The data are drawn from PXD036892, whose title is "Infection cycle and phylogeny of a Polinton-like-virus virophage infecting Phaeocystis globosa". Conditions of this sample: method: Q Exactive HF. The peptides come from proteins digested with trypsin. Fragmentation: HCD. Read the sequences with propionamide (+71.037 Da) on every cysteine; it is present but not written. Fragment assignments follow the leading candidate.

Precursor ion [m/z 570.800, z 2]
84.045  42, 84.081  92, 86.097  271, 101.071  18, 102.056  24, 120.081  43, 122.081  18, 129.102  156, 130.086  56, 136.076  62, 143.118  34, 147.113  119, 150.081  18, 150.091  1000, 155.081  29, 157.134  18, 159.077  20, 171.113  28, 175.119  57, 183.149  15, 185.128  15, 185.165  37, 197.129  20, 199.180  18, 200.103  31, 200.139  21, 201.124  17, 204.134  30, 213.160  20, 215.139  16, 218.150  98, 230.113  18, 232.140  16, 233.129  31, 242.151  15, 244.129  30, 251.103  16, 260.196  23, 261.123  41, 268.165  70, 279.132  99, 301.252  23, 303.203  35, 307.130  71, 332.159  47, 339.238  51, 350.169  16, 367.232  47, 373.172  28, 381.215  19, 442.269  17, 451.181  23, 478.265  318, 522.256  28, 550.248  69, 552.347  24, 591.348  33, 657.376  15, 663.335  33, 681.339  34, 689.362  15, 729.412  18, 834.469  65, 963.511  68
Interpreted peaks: 147.11 y1+ +K, 218.15 y2+ +A, 381.22 y3+ +Y, 478.27 y4+ +P, 591.35 y5+ +I, 834.47 y8+ +SGV, 307.13 b2+ +YE[Methyl], 451.18 b4+ +SG, 550.25 b5+ +V, 663.34 b6+ +I, 129.10 y1-H2O+, 130.09 y1-NH3+, 200.14 y2-H2O+, 201.12 y2-NH3+, 279.13 a2+, 522.26 a5+, 244.13 SGV internal, 332.16 PYA internal, 367.23 GVIP internal, 84.08 imm. K-NH3, 86.10 imm. L/I, 136.08 imm. Y
Ranking: {"YE[Methyl]SGVIPYAK": 0.60, "another sequence or form": 0.40}
Observed mass: 1139.585 Da